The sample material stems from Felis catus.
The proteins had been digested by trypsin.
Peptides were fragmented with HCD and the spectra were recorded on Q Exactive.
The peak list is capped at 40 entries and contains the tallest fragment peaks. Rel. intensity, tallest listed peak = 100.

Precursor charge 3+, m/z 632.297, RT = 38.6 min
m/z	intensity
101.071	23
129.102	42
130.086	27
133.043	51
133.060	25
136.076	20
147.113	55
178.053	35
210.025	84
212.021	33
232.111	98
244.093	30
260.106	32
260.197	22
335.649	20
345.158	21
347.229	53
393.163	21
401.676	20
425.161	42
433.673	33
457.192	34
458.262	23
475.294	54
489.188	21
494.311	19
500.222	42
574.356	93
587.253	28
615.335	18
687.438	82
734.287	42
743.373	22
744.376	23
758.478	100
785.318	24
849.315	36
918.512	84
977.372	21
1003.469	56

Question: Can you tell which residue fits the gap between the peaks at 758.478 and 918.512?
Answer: With a residue mass of 160.031, cysteine (C) with carbamidomethylation matches the gap of 160.034.

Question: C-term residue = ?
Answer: Lysine (K)

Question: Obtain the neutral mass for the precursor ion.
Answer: 1893.869 Da, found by subtracting 1.00728 from the m/z and multiplying the difference by 3.

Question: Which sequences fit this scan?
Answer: GNRGDSM(+15.99)DQC(+57.02)ALVQSIK, probability 99%

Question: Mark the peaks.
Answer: [(101.07, "Imm-Q"), (129.10, "y1-H2O"), (130.09, "y1-NH3"), (133.04, "Imm-C(cam)"), (147.11, "y1"), (244.09, "internal DQ"), (260.20, "y2"), (345.16, "internal C(+57.02)AL"), (347.23, "y3"), (425.16, "b8++"), (458.26, "y4-NH3"), (489.19, "b9++"), (500.22, "b5"), (574.36, "y5"), (587.25, "b6"), (687.44, "y6"), (734.29, "b7"), (758.48, "y7"), (785.32, "b8-CH4SO"), (849.32, "b8"), (918.51, "y8"), (977.37, "b9")]